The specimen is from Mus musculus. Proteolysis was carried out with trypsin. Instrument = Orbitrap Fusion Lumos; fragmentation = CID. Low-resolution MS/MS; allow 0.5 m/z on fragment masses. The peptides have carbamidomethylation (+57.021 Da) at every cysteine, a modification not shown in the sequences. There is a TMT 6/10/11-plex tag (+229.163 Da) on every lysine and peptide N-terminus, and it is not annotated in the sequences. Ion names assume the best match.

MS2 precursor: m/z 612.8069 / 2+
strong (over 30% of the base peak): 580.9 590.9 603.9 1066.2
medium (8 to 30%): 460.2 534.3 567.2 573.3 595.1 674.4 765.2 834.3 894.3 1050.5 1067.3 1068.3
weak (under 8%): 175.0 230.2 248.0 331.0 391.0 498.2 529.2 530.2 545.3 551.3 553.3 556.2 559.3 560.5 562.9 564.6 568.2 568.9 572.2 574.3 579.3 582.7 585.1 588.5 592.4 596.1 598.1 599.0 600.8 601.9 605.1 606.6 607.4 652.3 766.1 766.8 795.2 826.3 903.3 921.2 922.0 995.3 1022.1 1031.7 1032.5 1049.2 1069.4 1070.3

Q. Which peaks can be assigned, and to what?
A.
- y1 +R, 175.0
- y4 +CSE, 551.3
- y5 +T, 652.3
- y6 +I, 765.2
- y7 +E, 894.3
- b2 +TE, 460.2
- b3 +I, 573.3
- b4 +T, 674.4
- b5 +C, 834.3
- b7 +SE, 1050.5
- b6-H2O, 903.3
- a3, 545.3
- p-H2O 2+, 603.9
- b3 iso1, 574.3
- y6 iso1, 766.1

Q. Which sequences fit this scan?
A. TEITCSER
Probability: 99%

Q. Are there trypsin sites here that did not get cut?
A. No missed cleavages.

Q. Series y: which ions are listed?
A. y1, y4, y5, y6 and y7.